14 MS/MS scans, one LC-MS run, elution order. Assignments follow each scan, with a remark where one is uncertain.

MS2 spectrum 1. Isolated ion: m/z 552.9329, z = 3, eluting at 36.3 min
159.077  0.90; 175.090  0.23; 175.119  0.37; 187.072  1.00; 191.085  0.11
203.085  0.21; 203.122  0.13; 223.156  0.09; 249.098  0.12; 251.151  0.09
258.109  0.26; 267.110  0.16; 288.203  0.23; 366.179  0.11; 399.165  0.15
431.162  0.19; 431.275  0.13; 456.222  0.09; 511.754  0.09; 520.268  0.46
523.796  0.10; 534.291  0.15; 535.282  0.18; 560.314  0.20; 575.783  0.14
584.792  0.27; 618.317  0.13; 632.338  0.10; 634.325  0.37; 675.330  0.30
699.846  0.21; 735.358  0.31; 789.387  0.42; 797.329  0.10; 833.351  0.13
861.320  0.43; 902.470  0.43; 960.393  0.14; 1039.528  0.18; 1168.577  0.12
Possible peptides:
1. GEAMVEHLNDEQRK as its M+1 isotope (99%)
Monoisotopic mass: 1654.7733 Da
Protein: Short-chain dehydrogenase/reductase (BmSDR1, D4Q9I1)
Protein's organism: Bombyx mori
Residues the ladder does not order: G1-E2, N9-D10, Q12-K14
Annotated peaks:
  159.077 a(2)
  175.090 AM-CO internal
  187.072 b(2)
  203.085 AM internal
  223.156 HL-CO internal
  249.098 EH-H2O internal
  251.151 HL internal
  258.109 b(3)
  267.110 EH internal
  366.179 VEH internal
  431.275 y(3)
  511.754 y(8)-NH3++
  520.268 y(8)++
  560.314 y(4)
  575.783 y(9)-H2O++
  584.792 y(9)++
  634.325 y(10)++
  699.846 y(11)++
  735.358 y(12)++
  789.387 y(6)
  902.470 y(7)
  1039.528 y(8)
  1168.577 y(9)

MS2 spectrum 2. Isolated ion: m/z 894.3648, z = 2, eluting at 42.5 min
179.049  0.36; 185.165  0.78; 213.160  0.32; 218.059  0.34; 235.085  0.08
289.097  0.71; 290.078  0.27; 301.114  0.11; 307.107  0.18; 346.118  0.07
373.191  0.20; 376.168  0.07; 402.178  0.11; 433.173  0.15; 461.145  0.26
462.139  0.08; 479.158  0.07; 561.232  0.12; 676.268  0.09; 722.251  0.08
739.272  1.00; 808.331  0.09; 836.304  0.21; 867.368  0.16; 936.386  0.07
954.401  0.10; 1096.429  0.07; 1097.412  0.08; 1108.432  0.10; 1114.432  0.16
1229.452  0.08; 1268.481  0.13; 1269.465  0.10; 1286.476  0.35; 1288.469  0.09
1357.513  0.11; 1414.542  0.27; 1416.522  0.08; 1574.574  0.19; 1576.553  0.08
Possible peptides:
1. LVC[Carbamidomethyl]GAGDC[Carbamidomethyl]SKPYGDQC[Carbamidomethyl] as its M+1 isotope (99%)
Monoisotopic mass: 1785.7120 Da
Protein: SCP-related protein (733073, Q152R4)
Protein's organism: Bombyx mori
Residues the ladder does not order: L1-V2, P11-Y12, G13-D14
Annotated peaks:
  179.049 y(1)
  185.165 a(2)
  213.160 b(2)
  218.059 C[Carbamidomethyl]G internal
  289.097 y(2)-H2O
  290.078 y(2)-NH3
  301.114 GDQ internal
  307.107 y(2)
  346.118 C[Carbamidomethyl]GAG internal
  373.191 b(3)
  376.168 C[Carbamidomethyl]SK internal
  433.173 PYGD internal
  461.145 y(4)-H2O
  479.158 y(4)
  561.232 PYGDQ internal
  722.251 y(6)-NH3
  739.272 y(6)
  867.368 y(7)
  936.386 y(8)-H2O
  954.401 y(8)
  1096.429 y(9)-H2O
  1097.412 y(9)-NH3
  1114.432 y(9)
  1229.452 y(10)
  1286.476 y(11)
  1357.513 y(12)
  1414.542 y(13)
  1574.574 y(14)

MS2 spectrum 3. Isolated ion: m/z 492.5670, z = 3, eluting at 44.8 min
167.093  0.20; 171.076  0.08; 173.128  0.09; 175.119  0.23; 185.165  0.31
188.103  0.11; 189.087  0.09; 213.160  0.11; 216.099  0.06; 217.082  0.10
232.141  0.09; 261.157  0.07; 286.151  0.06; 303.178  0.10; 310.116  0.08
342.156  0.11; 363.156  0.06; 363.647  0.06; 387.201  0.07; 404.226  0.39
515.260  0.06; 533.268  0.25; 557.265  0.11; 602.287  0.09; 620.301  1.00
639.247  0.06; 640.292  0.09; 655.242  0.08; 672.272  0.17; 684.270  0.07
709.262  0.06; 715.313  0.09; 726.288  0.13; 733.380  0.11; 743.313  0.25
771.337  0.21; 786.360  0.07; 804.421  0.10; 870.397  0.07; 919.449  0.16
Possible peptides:
1. NTFH[Carbamidomethyl]DAISETQR (75%)
Annotated peaks:
  175.119 y(1)
  188.103 a(2)
  189.087 SE-CO internal
  216.099 b(2)
  217.082 SE internal
  286.151 y(2)-NH3
  303.178 y(2)
  310.116 H[Carbamidomethyl]D internal
  342.156 FH[Carbamidomethyl] internal
  363.156 b(6)-H2O++
  363.647 b(6)-NH3++
  387.201 y(3)-NH3
  404.226 y(3)
  515.260 y(4)-H2O
  533.268 y(4)
  557.265 y(9)++
  602.287 y(5)-H2O
  620.301 y(5)
  655.242 b(5)-NH3
  672.272 b(5)
  715.313 a(6)
  726.288 b(6)-NH3
  733.380 y(6)
  743.313 b(6)
  804.421 y(7)
  919.449 y(8)

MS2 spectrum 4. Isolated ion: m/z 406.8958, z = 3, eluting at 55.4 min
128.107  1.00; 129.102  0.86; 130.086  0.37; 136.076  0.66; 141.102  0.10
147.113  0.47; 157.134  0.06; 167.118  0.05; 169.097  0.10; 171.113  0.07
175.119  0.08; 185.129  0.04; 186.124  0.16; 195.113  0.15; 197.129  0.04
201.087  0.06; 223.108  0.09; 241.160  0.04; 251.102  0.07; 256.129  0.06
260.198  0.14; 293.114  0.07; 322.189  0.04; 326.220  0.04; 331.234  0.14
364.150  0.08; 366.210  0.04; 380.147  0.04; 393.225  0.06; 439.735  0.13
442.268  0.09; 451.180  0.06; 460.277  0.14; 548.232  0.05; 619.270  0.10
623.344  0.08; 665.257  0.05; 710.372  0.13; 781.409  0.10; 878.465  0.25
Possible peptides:
1. [Acetyl]-LGKPASYEAIK (80%)
2. LGK[Acetyl]PASYEAIK (10%)
The peaks do not settle the modification site.
Annotated peaks, assuming the first:
  128.107 a(1)
  129.102 y(1)-H2O
  130.086 y(1)-NH3
  136.076 Imm-Y
  141.102 PA-CO internal
  147.113 y(1)
  169.097 PA internal
  171.113 b(3)++
  185.129 a(2)
  186.124 GK internal
  195.113 b(2)-H2O
  201.087 EA internal
  223.108 SY-CO internal
  251.102 SY internal
  256.129 PAS internal
  260.198 y(2)
  293.114 YE internal
  331.234 y(3)
  364.150 YEA internal
  380.147 SYE internal
  439.735 y(8)++
  442.268 y(4)-H2O
  451.180 ASYE internal
  460.277 y(4)
  548.232 PASYE internal
  619.270 PASYEA internal
  623.344 y(5)
  710.372 y(6)
  781.409 y(7)
  878.465 y(8)

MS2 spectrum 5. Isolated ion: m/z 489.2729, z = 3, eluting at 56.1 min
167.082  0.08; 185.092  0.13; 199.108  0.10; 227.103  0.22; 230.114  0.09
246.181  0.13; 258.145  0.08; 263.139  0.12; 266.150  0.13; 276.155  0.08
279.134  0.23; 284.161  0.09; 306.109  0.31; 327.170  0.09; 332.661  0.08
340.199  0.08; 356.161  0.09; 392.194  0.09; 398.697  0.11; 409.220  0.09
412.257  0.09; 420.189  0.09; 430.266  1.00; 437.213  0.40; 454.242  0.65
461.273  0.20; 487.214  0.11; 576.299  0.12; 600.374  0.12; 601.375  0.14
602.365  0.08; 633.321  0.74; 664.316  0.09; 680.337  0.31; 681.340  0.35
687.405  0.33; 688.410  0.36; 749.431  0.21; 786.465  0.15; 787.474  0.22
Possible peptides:
1. [Delta:H(2)C(2)]-KGQNPEVSGIPSVK (80%)
Annotated peaks:
  167.082 PS-H2O internal
  185.092 PS internal
  199.108 PE-CO internal
  227.103 PE internal
  246.181 y(2)
  258.145 SGI internal
  266.150 PSV-H2O internal
  284.161 PSV internal
  340.199 b(3)
  412.257 y(4)-H2O
  430.266 y(4)
  437.213 b(4)-NH3
  454.242 b(4)
  600.374 y(6)
  680.337 b(6)
  687.405 y(7)

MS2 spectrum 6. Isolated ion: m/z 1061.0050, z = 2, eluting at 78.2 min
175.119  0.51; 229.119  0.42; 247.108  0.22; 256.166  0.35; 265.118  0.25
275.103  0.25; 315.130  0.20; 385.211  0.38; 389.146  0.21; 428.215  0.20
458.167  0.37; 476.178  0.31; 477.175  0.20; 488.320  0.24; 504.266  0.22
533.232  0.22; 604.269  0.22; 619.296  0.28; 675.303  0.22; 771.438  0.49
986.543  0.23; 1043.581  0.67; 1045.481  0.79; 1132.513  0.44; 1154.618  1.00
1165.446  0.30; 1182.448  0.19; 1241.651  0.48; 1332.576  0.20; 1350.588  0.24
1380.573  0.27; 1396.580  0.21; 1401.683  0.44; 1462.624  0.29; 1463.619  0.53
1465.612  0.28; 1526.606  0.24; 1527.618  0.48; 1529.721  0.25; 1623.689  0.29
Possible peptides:
1. ADAGLYQC[Carbamidomethyl]SPAGGTPADVTLR as its M+1 isotope (98%)
Monoisotopic mass: 2119.0004 Da
Residues the ladder does not order: A1-G4, Y6-Q7, P10-T14, P15-D17, V18-L20
Annotated peaks:
  175.119 y(1)
  315.130 b(4)
  428.215 b(5)
  488.320 y(4)
  771.438 y(7)
  1154.618 y(12)
  1241.651 y(13)
  1401.683 y(14)

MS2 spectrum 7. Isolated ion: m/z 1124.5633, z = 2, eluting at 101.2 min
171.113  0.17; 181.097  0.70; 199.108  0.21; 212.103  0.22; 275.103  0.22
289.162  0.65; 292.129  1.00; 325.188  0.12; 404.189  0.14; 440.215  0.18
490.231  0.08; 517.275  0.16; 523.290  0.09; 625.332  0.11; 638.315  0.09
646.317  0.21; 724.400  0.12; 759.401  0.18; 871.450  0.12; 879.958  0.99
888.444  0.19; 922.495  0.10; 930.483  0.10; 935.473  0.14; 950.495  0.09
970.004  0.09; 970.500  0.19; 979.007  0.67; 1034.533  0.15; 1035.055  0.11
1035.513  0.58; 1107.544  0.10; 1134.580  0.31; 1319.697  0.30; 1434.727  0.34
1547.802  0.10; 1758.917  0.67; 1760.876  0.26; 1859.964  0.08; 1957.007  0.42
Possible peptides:
1. YQPTPNIDK[Carbamidomethyl]VFEIEIDGGR (75%)
Annotated peaks:
  171.113 PT-CO internal
  181.097 PT-H2O internal
  199.108 PT internal
  212.103 PN internal
  275.103 b(2)-NH3
  289.162 y(3)
  292.129 b(2)
  325.188 PNI internal
  404.189 y(4)
  440.215 PNID internal
  490.231 b(4)
  517.275 y(5)
  523.290 PTPNI internal
  625.332 PNIDK[Carbamidomethyl] internal
  638.315 PTPNID internal
  646.317 y(6)
  724.400 PNIDK[Carbamidomethyl]V internal
  759.401 y(7)
  871.450 y(15)-NH3++
  879.958 y(15)++
  888.444 y(8)
  930.483 y(16)++
  970.004 y(17)-H2O++
  970.500 y(17)-NH3++
  979.007 y(17)++
  1035.513 y(9)
  1134.580 y(10)
  1319.697 y(11)
  1434.727 y(12)
  1547.802 y(13)
  1758.917 y(15)
  1859.964 y(16)
  1957.007 y(17)

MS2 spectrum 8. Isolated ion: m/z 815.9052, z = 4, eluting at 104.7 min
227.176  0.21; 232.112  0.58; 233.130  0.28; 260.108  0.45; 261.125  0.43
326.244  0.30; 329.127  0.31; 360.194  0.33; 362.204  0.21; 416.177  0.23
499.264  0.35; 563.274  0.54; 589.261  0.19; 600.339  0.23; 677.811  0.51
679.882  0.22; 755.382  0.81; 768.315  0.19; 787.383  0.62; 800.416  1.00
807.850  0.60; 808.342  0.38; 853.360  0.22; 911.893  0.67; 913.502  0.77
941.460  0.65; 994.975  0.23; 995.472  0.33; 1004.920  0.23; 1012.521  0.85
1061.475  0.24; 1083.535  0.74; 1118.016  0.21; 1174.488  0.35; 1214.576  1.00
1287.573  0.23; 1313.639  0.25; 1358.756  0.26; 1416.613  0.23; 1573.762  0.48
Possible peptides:
1. LKSDGVAEIVC[Carbamidomethyl]VSVNDPYVMAAWGAQHNTK as its M+1 isotope (90%)
Monoisotopic mass: 3258.5802 Da
Protein: Peroxiredoxin-5 (732921, Q1HQ45)
Protein's organism: Bombyx mori
Residues the ladder does not order: L1-V6, A7-E8, V10-V12, S13-D16, P17-Y18, G24-Q26, N28-K30
Annotated peaks:
  232.112 VC[Carbamidomethyl]-CO internal
  233.130 PY-CO internal
  260.108 VC[Carbamidomethyl] internal
  261.125 PY internal
  360.194 PYV internal
  362.204 y(3)
  416.177 SVND internal
  499.264 y(4)
  600.339 b(6)
  755.382 y(7)
  787.383 y(14)++
  800.416 b(8)
  913.502 b(9)
  941.460 y(8)
  994.975 y(18)++
  995.472 y(9)-NH3
  1083.535 y(10)
  1214.576 y(11)
  1313.639 y(12)
  1573.762 y(14)

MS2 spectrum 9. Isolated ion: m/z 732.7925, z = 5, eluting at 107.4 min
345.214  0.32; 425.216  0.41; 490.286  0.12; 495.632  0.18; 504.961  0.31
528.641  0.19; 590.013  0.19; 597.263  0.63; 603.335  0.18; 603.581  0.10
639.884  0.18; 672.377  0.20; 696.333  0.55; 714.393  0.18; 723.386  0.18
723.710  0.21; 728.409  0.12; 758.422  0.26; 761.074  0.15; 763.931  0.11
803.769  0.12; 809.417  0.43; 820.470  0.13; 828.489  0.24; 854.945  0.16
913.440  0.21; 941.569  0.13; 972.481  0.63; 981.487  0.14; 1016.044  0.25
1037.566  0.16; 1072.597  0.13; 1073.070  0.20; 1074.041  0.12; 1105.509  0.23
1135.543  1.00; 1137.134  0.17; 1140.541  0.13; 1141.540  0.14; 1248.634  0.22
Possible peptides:
1. KILTERPQLQAPHALALFEDHIYYLVGDSYR as its M+3 isotope (90%)
Monoisotopic mass: 3655.9151 Da
Residues the ladder does not order: K1-A11, P12-H13, L15-A16, L17-H21, G27-D28, S29-R31
Annotated peaks:
  425.216 y(3)
  504.961 b(13)+++
  528.641 b(14)+++
  590.013 b(16)+++
  597.263 y(5)
  639.884 b(11)++
  696.333 y(6)
  803.769 b(21)+++
  809.417 y(7)
  972.481 y(8)
  1135.543 y(9)
  1248.634 y(10)

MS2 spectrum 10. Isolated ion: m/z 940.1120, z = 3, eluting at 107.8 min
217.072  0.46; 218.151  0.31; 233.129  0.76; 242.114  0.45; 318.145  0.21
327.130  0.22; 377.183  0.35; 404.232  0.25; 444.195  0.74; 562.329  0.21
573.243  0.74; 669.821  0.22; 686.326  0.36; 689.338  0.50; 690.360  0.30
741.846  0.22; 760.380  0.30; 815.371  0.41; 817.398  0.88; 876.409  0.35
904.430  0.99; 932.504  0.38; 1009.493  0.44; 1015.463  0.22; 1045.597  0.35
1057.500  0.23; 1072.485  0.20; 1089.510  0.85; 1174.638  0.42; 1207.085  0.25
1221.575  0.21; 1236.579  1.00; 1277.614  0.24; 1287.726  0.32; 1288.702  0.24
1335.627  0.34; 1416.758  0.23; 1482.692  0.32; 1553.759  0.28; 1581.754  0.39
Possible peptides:
1. SGPYGMLFRPDNFVFGQSGAGNNWAK as its M+1 isotope (99%)
Monoisotopic mass: 2816.3129 Da
Protein: Tubulin beta chain (A0A8R2C7A0)
Protein's organism: Bombyx mori
Residues the ladder does not order: S1-P3, G5-R9, P10-D11, G16-Q17, G21-N23, A25-K26
Annotated peaks:
  218.151 y(2)
  242.114 b(3)
  318.145 GPY internal
  327.130 PDN internal
  404.232 y(3)
  689.338 y(6)
  741.846 b(13)++
  760.380 y(7)
  817.398 y(8)
  904.430 y(9)
  1009.493 b(9)
  1015.463 y(10)-NH3
  1072.485 y(11)-NH3
  1089.510 y(11)
  1207.085 y(22)++
  1221.575 b(11)
  1236.579 y(12)
  1335.627 b(12)
  1482.692 b(13)
  1553.759 a(14)
  1581.754 b(14)

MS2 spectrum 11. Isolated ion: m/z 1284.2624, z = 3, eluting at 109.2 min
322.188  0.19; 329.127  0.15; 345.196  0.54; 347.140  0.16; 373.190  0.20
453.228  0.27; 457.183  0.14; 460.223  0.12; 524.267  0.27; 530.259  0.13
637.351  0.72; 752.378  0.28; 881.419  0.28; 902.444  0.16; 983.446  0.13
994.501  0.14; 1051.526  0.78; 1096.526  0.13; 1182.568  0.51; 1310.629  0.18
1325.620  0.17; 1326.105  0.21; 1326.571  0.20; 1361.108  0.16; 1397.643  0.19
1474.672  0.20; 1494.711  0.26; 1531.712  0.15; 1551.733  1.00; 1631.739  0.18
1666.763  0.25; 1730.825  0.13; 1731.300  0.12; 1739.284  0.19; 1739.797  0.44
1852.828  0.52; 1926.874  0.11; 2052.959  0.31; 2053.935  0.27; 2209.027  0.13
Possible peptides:
1. MGAISQSNINLAGSHC[Carbamidomethyl]GVSIGEDGPSQMGLEDLAMFR as its M+1 isotope (98%)
Monoisotopic mass: 3848.7590 Da
Protein: transketolase (692848, Q2F645)
Protein's organism: Bombyx mori
Residues the ladder does not order: M1-I4, S7-I9, N10-L11, A12-C16, G17-I20, G21-E22, P25-S26, F36-R37
Annotated peaks:
  322.188 y(2)
  329.127 SQM-H2O internal
  345.196 a(4)
  347.140 SQM internal
  373.190 b(4)
  453.228 y(3)
  460.223 b(5)
  524.267 y(4)
  637.351 y(5)
  752.378 y(6)
  881.419 y(7)
  902.444 b(9)
  994.501 y(8)
  1051.526 y(9)
  1182.568 y(10)
  1310.629 y(11)
  1326.105 b(27)-NH3++
  1361.108 y(26)++
  1474.672 y(28)++
  1494.711 y(13)
  1551.733 y(14)
  1631.739 y(31)++
  1666.763 y(15)
  1739.284 y(33)++
  1739.797 y(33)++ isotope
  1852.828 y(17)
  2209.027 y(21)

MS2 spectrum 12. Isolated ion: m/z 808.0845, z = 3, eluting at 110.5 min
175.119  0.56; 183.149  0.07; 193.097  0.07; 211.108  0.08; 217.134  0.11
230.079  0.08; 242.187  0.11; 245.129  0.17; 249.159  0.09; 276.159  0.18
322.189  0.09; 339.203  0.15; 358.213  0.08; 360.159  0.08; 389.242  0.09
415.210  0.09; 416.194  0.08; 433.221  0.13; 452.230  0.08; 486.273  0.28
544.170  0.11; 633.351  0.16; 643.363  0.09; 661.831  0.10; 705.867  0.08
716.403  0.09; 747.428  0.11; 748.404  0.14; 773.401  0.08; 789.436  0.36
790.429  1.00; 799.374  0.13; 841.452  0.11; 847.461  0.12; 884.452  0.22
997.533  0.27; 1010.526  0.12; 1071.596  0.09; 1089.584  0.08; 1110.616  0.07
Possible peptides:
1. KLGVQNEDLIDNAYVDMLLKE as its M+2 isotope (90%)
Monoisotopic mass: 2419.2305 Da
Protein: Adenylate cyclase (692922, Q2F5T9)
Protein's organism: Bombyx mori
Residues the ladder does not order: K1-L2, G3-D8, D11-A13, V15-L18, K20-E21
Annotated peaks:
  242.187 b(2)
  276.159 y(2)
  360.159 DML internal
  389.242 y(3)
  661.831 b(12)-NH3++
  705.867 b(13)++
  847.461 y(7)
  884.452 b(8)
  997.533 b(9)
  1010.526 y(8)
  1110.616 b(10)

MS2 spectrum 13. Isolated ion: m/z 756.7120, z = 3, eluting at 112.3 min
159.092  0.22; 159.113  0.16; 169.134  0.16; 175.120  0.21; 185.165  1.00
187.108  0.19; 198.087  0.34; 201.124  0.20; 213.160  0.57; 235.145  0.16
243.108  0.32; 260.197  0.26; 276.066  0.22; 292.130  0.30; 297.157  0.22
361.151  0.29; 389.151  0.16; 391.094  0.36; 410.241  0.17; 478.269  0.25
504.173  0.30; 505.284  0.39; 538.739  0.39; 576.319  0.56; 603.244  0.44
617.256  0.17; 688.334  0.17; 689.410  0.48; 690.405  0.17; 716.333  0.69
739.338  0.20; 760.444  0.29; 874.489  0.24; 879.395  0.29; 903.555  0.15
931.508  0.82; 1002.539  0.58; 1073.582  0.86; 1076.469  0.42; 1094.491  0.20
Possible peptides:
1. LVDC[Carbamidomethyl]DIYQSVAAGNALANMLK as its M+2 isotope (99%)
Monoisotopic mass: 2265.1133 Da
Protein: Angiotensin-converting enzyme (BmAcer, Q9NDS8)
Protein's organism: Bombyx mori
Residues the ladder does not order: L1-V2, D3-D5, Q8-S9, N18-M19, L20-K21
Annotated peaks:
  159.113 SV-CO internal
  185.165 a(2)
  187.108 SV internal
  213.160 b(2)
  243.108 AGN internal
  260.197 y(2)
  276.066 DC[Carbamidomethyl] internal
  292.130 YQ internal
  389.151 C[Carbamidomethyl]DI internal
  391.094 DC[Carbamidomethyl]D internal
  505.284 y(4)
  576.319 y(5)
  603.244 b(5)
  688.334 a(6)
  689.410 y(6)
  716.333 b(6)
  760.444 y(7)
  874.489 y(8)
  879.395 b(7)
  931.508 y(9)
  1002.539 y(10)
  1073.582 y(11)
  1076.469 b(9)-H2O
  1094.491 b(9)

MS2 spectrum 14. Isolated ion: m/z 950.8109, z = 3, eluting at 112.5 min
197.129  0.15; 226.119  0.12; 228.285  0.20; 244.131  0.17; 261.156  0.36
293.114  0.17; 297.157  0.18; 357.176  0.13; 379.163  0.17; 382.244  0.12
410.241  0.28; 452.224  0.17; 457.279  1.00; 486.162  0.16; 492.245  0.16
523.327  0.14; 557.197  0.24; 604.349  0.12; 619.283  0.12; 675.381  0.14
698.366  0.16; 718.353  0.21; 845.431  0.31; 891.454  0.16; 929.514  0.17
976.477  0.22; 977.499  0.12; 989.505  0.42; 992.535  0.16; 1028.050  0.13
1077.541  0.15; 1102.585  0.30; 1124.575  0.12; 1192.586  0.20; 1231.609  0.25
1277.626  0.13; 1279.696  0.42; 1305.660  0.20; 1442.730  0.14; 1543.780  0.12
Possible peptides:
1. IADGYEM[Oxidation]AAALALTHLDSVSEAFPVNK as its M+1 isotope (90%)
Monoisotopic mass: 2848.3953 Da
Protein: T-complex protein 1 subunit epsilon (101743807, A0A8R1WPM8)
Protein's organism: Bombyx mori
Residues the ladder does not order: I1-G4, Y5-L13, S18-V19, S20-E21, P24-V25, N26-K27
Annotated peaks:
  244.131 y(2)-NH3
  261.156 y(2)
  357.176 b(4)
  457.279 y(4)
  604.349 y(5)
  675.381 y(6)
  891.454 y(8)
  1077.541 y(10)
  1192.586 y(11)
  1305.660 y(12)
  1442.730 y(13)
  1543.780 y(14)

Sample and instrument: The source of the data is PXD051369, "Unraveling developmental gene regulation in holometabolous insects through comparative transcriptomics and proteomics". Organism: Bombyx mori. Sample conditions: material: whole animal; time: egg, freshly laid (white); stage: egg. The protease here was trypsin. Instrument: Orbitrap Exploris 480 (fragmentation by HCD).